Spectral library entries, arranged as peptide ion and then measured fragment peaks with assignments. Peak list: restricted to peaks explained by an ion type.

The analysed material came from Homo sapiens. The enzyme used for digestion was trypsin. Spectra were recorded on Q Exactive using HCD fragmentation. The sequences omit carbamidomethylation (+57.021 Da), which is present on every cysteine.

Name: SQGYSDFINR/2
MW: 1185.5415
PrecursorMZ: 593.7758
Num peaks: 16
101.071 23 imm Q
120.081 58 imm F
136.075 79 imm Y
158.092 8 y1-17
175.118 55 y1
188.102 8 a2
198.087 8 b2-18
199.070 32 b2-17
216.097 100 b2
256.091 9 b3-17
273.117 33 b3
289.161 15 y2
402.244 9 y3
549.318 33 y4
751.371 53 y6
914.432 19 y7
P(correct): 99%